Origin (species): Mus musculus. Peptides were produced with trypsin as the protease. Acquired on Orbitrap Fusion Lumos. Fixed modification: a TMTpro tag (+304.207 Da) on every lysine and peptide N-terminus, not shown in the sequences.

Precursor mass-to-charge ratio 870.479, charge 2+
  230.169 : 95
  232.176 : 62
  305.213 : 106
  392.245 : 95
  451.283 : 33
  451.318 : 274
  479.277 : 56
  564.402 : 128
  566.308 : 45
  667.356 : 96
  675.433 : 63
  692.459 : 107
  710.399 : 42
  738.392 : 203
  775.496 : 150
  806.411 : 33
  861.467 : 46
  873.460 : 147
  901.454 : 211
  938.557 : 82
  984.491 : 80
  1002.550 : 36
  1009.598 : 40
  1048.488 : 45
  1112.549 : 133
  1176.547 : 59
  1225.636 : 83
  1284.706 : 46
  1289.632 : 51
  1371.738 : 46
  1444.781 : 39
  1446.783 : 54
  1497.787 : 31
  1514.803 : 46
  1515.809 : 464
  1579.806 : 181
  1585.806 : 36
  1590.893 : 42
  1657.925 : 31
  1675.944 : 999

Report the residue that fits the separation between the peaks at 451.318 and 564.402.
It works out to 113.084, which fits leucine or isoleucine (L/I) (residue mass 113.084).

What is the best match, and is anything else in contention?
SSSTAYM(+15.99)QLK
Chance of being right: 99%
Next best: none

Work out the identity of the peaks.
451.318 -> y1; 901.454 -> b6; 738.392 -> b5; 775.496 -> y4-CH4SO; 873.460 -> a6; 1112.549 -> b8-CH4SO; 564.402 -> y2; 692.459 -> y3; 305.213 -> whole tag; 667.356 -> b4; 392.245 -> b1; 1225.636 -> b9-CH4SO; 938.557 -> y5-CH4SO; 984.491 -> b7-CH4SO; 675.433 -> y3-NH3; 1176.547 -> b8; 479.277 -> b2; 1289.632 -> b9; 1284.706 -> y9-CH4SO; 861.467 -> parent-H2O++; 566.308 -> b3; 1048.488 -> b7; 710.399 -> a5; 1009.598 -> y6-CH4SO; 1002.550 -> y5; 451.283 -> a2